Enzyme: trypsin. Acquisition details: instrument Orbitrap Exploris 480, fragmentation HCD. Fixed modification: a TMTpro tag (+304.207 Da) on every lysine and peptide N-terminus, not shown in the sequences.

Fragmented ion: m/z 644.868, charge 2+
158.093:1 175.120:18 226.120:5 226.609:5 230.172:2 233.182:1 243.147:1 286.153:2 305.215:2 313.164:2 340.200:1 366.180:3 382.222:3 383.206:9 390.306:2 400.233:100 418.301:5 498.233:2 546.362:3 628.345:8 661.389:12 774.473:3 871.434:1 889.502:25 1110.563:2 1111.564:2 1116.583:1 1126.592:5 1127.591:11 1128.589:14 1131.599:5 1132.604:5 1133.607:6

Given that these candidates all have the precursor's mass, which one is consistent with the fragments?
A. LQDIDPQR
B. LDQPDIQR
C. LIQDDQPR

Answer: A, LQDIDPQR. Series b and y, matched ions: 9 for A, 5 for B and 6 for C.

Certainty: 99%
Interpreted peaks: 158.093 y1-17, 175.120 y1, 226.120 PQ internal, 286.153 y2-17, 305.215 cleaved tag, 382.222 y3-18, 383.206 y3-17, 390.306 a1, 400.233 y3, 418.301 b1, 498.233 y4-17, 546.362 b2, 628.345 y5, 661.389 b3, 774.473 b4, 871.434 y7, 889.502 b5